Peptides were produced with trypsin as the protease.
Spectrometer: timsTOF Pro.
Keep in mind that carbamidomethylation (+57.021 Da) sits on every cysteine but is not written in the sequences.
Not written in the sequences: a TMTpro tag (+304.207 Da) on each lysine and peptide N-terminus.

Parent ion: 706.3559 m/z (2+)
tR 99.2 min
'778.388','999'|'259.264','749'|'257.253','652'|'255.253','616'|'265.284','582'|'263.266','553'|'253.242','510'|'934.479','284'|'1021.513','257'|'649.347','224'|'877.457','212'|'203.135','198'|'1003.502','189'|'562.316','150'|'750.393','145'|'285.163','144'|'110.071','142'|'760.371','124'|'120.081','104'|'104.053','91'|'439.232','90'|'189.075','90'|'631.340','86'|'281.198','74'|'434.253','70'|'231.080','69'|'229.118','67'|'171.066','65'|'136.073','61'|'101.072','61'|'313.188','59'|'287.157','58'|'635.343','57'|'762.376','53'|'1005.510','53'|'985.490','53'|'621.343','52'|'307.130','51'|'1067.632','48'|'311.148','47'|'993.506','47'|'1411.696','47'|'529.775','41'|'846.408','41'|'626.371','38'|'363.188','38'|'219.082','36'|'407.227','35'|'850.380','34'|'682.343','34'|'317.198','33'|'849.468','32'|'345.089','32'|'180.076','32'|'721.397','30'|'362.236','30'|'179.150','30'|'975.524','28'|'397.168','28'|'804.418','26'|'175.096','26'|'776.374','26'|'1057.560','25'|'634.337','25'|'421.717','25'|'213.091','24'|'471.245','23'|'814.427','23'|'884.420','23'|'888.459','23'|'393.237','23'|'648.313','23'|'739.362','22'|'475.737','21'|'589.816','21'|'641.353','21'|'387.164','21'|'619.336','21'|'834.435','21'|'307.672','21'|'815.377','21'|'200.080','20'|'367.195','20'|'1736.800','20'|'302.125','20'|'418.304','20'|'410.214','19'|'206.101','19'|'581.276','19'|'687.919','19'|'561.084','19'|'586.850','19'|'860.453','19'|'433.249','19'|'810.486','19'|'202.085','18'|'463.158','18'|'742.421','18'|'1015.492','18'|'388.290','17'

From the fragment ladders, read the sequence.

The precursor, m/z 706.3559 with charge state 2+, has neutral mass 1410.697 Da.

In the b series, reading runs from the N-terminus and begins at a proton (1.007):
b1 434.253: +433.246 = E with the terminal +304.21
b2 562.316: +128.063 = Q
b3 649.347: +87.031 = S
b4 778.388: +129.041 = E
b5 877.457: +99.069 = V
b6 934.479: +57.022 = G
b7 1021.513: +87.034 = S
Final b -> MH+ less water: 372.18 = residues left unassigned

Combined: EQSEVGS{372.18}. These steps give only the mass of each gap.

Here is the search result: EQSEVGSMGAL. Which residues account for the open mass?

MGAL weighs 372.183, for the gap of 372.18.
Calculated mass 1410.699 Da; observed 1410.697 Da.

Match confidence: 99%
Matched peaks: 101.072: imm. Q, 104.053: imm. M, 434.253: b1, 562.316: b2, 631.340: b3-H2O, 649.347: b3, 750.393: a4, 760.371: b4-H2O, 778.388: b4, 849.468: a5, 877.457: b5, 934.479: b6, 1003.502: b7-H2O, 1021.513: b7, 1411.696: prec